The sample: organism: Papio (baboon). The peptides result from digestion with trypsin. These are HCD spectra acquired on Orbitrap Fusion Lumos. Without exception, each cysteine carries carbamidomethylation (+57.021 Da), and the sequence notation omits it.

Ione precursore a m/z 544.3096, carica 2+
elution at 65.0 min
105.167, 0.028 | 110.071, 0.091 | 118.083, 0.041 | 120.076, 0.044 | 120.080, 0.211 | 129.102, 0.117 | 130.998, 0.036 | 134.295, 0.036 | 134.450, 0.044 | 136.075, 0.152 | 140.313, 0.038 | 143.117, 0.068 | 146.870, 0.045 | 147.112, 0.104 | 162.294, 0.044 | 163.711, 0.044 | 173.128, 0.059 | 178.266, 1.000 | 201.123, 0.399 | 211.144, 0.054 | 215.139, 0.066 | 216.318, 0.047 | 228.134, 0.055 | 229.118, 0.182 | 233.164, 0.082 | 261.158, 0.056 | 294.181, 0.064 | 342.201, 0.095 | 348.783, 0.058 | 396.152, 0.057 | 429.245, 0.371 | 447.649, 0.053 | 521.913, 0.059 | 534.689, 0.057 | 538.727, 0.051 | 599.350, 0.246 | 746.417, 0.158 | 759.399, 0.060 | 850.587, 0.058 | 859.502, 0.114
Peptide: DILFGIPANK (99%)
Chemical formula: C51H82N12O14
Theoretical neutral mass: 1086.6073 Da
Mass error: -2.5 ppm
Explained intensity: 45%
Bond coverage: 6 of 9
Measured neutral mass: 1086.605 Da
Assignments:
105.167, 0.028 unassigned | 110.071, 0.091 unassigned | 118.083, 0.041 unassigned | 120.076, 0.044 unassigned | 120.080, 0.211 imm. F | 129.102, 0.117 y1-H2O | 130.998, 0.036 unassigned | 134.295, 0.036 unassigned | 134.450, 0.044 unassigned | 136.075, 0.152 unassigned | 140.313, 0.038 unassigned | 143.117, 0.068 unassigned | 146.870, 0.045 unassigned | 147.112, 0.104 y1 | 162.294, 0.044 unassigned | 163.711, 0.044 unassigned | 173.128, 0.059 unassigned | 178.266, 1.000 unassigned | 201.123, 0.399 a2 | 211.144, 0.054 internal IP | 215.139, 0.066 unassigned | 216.318, 0.047 unassigned | 228.134, 0.055 unassigned | 229.118, 0.182 b2 | 233.164, 0.082 unassigned | 261.158, 0.056 y2 | 294.181, 0.064 unassigned | 342.201, 0.095 b3 | 348.783, 0.058 unassigned | 396.152, 0.057 unassigned | 429.245, 0.371 y4 | 447.649, 0.053 unassigned | 521.913, 0.059 unassigned | 534.689, 0.057 unassigned | 538.727, 0.051 unassigned | 599.350, 0.246 y6 | 746.417, 0.158 y7 | 759.399, 0.060 unassigned | 850.587, 0.058 unassigned | 859.502, 0.114 y8